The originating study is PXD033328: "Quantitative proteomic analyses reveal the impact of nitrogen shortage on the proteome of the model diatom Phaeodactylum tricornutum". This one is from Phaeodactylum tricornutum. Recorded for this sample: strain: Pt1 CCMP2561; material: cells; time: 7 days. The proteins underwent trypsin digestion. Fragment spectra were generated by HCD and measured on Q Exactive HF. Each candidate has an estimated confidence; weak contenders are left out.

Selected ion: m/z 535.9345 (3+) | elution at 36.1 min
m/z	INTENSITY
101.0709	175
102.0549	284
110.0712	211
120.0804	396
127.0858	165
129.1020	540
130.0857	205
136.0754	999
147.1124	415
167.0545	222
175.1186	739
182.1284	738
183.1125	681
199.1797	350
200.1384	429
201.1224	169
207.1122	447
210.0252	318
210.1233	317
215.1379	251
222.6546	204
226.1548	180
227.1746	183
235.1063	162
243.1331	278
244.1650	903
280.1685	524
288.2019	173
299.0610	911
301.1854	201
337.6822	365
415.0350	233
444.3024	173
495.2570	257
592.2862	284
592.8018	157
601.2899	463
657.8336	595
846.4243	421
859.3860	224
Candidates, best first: {"QVIEM[Oxidation]LSDDDRIR": "almost certain, 99%"}
Theoretical neutral mass: 1604.7828 Da
Mass error: -0.7 ppm
Intensity explained: 26%
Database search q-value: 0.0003
From protein: ENTH domain-containing protein (PTTT1_LOCUS5880, A0A8J9T609)
Position in protein: 72-84
Protein's organism: Phaeodactylum tricornutum
Neutral mass: 1604.782 Da
Residues whose order the peaks leave open: Q1-M5, L6-D8
Identified fragments: y1 = 175.1186, y4++ = 280.1685, a2 = 200.1384, y5++ = 337.6822, b2-H2O = 210.1233, immonium E = 102.0549, y8++ = 495.2570, y7-NH3 = 859.3860, y3++ = 222.6546, a1 = 101.0709, y3 = 444.3024, y2 = 288.2019